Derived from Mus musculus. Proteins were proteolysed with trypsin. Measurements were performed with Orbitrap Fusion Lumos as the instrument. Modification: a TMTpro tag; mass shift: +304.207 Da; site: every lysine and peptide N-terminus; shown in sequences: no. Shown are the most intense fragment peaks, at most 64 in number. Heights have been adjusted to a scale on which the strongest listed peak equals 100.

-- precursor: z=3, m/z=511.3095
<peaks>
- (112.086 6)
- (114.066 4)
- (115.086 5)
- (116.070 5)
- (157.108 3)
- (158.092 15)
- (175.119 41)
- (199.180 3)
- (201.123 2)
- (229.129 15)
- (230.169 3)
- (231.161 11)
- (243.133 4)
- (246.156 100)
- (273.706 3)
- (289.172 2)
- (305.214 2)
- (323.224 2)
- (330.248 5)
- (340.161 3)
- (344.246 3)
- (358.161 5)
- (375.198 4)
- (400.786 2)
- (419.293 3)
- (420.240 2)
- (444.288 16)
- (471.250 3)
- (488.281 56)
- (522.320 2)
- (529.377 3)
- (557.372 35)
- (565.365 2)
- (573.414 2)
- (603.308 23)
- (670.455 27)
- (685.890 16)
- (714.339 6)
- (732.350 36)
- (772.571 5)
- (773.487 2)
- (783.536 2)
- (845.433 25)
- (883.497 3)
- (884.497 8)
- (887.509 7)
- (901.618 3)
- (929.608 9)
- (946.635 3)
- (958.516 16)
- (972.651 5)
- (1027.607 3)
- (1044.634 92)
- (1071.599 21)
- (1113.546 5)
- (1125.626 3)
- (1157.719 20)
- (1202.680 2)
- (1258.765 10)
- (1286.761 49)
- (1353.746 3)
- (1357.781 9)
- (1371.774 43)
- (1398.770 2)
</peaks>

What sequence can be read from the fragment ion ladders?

The precursor at m/z 511.3095, charge 3+, has a neutral mass of 1530.907 Da.

y series, C-terminal residue first, counted from water plus a proton (19.018):
y1 175.119: +156.101 = R
y2 246.156: +71.037 = A
y3 375.198: +129.042 = E
y4 488.281: +113.083 = L/I
y5 603.308: +115.027 = D
y6 732.350: +129.042 = E
y7 845.433: +113.083 = L/I
y8 958.516: +113.083 = L/I
y9 1071.599: +113.083 = L/I
Last y -> MH+ (whole peptide): 460.31 = R with the terminal +304.21

b series, N-terminal end first, starting from the mass of a proton (1.007):
b ion 929.608: +928.601 = a gap, not read here
b ion 1044.634: +115.026 = D
b ion 1157.719: +113.085 = L/I
b ion 1286.761: +129.042 = E
From the end of the b ladder to the whole peptide (MH+, less water): 227.14 = maybe A + R, or L/I + N, or Q + V; order not shown

The match is RLLIEDLEAR (calculated mass 1530.905 Da). The ladders do not distinguish L from I.

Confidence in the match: 99%
Fragment ions:
ion	m/z
imm R-NH3	112.086
y1-H2O+	157.108
y1-NH3+	158.092
y1+	175.119
y2-NH3+	229.129
b1++	231.161
internal IE	243.133
y2+	246.156
whole tag	305.214
b3++	344.246
internal IED	358.161
y3+	375.198
b4++	400.786
y4-NH3+	471.250
y4+	488.281
b2-NH3+	557.372
y5+	603.308
b3-NH3+	670.455
y6-H2O+	714.339
y6+	732.350
b4-NH3+	783.536
y7+	845.433
a5+	901.618
b5+	929.608
y8+	958.516
b6-NH3+	1027.607
b6+	1044.634
y9+	1071.599
b7+	1157.719
a8+	1258.765
b8+	1286.761